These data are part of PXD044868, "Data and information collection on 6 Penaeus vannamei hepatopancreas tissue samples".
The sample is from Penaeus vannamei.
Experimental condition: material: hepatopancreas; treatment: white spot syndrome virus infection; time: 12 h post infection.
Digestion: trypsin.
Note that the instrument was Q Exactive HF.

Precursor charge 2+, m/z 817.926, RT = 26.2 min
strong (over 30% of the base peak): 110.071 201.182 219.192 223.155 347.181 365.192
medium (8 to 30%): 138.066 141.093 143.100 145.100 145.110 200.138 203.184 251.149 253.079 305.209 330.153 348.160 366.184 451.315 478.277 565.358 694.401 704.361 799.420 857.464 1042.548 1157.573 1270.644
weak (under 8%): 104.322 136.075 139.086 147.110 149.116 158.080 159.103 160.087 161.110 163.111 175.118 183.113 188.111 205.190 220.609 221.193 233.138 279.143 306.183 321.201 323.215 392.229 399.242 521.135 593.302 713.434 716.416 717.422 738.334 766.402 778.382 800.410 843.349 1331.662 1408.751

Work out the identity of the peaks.
y1 +K[iTRAQ8plex] at 451.315 | y2 +N at 565.358 | y3 +E at 694.401 | y4 +Y at 857.464 | y6 +GQ at 1042.548 | y7 +D at 1157.573 | y8 +I at 1270.644 | y9^2 +H at 704.361 | b3 +NLH at 365.192 | b4 +I at 478.277 | b5 +D at 593.302 | b7 +GQ at 778.382 | b3-18 at 347.181 | a2 at 200.138 | LH-28 internal at 223.155 | LH internal at 251.149 | imm(H) at 110.071 | imm(Y) at 136.075

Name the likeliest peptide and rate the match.
NLHIDGQYENK[iTRAQ8plex] [confident]

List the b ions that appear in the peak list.
b3, b4, b5 and b7.